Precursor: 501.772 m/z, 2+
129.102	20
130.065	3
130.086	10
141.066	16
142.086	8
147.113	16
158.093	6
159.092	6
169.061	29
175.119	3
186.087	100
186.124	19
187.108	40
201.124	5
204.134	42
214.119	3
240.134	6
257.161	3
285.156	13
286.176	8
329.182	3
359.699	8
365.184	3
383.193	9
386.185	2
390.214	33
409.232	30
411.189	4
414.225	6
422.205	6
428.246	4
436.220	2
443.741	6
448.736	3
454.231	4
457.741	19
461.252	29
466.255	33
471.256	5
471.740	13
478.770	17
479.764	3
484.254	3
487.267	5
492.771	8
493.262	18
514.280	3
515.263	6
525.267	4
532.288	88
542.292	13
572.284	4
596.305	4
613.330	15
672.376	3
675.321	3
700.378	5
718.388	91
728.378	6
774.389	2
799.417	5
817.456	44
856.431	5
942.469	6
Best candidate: ANVK[Carboxymethyl]AAWGK
Probability: 75%
Observed mass: 1001.529 Da
Assignments:
y1-H2O: 129.102
y1-NH3: 130.086
y1: 147.113
a2: 158.093
Imm-W: 159.092
b2-NH3: 169.061
b2: 186.087
y2-H2O: 186.124
y2-NH3: 187.108
y2: 204.134
int NV: 214.119
a3: 257.161
b3: 285.156
int VK[Carboxymethyl]: 286.176
int K[Carboxymethyl]AA: 329.182
y6(2+): 359.699
int AAWG: 386.185
y3: 390.214
y7(2+): 409.232
b4-NH3: 454.231
y8-NH3(2+): 457.741
y4: 461.252
y8(2+): 466.255
b4: 471.256
parent-H2O(2+): 492.771
parent-NH3(2+): 493.262
y5-NH3: 515.263
b5-NH3: 525.267
y5: 532.288
b5: 542.292
b6-NH3: 596.305
b6: 613.330
y6: 718.388
b7: 799.417
y7: 817.456
b8: 856.431

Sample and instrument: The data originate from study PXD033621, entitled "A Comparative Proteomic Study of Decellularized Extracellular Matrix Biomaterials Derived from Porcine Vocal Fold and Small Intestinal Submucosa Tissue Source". Species sampled: Sus scrofa. Conditions of this sample: material: vocal fold; treatment: native (not decellularized). The peptides result from digestion with trypsin. The instrument was Orbitrap Fusion.